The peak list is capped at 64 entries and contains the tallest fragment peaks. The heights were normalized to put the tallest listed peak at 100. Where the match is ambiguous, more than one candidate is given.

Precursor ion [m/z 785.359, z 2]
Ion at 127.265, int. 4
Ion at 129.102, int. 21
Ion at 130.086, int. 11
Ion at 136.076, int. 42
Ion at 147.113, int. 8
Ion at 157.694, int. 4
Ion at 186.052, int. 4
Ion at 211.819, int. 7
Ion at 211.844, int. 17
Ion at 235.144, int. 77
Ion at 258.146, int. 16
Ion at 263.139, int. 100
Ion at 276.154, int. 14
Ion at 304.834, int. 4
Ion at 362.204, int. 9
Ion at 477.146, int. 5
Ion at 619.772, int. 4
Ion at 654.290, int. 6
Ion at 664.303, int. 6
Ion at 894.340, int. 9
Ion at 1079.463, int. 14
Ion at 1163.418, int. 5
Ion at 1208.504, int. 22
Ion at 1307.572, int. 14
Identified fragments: 129.10 y1-H2O | 130.09 y1-NH3 | 136.08 immonium Y | 147.11 y1 | 235.14 a2 | 258.15 y2-H2O | 263.14 b2 | 276.15 y2 | 362.20 b3 | 654.29 y11++ | 664.30 y5 | 894.34 y7 | 1079.46 y9 | 1208.50 y10 | 1307.57 y11
Best match: VYVEGKDDQMEEK
Match probability: 99%
PTMs: none; Molecular formula: C66H104N16O26S; Monoisotopic mass: 1568.7028 Da; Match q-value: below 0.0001; From protein: DNA topoisomerase 1 (topA, P39814); Position in protein: 417-429; Taxon: Bacillus subtilis

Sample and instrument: The sample is from Bacillus subtilis subsp. subtilis str. 168. The proteins underwent trypsin digestion. Instrument: Q Exactive.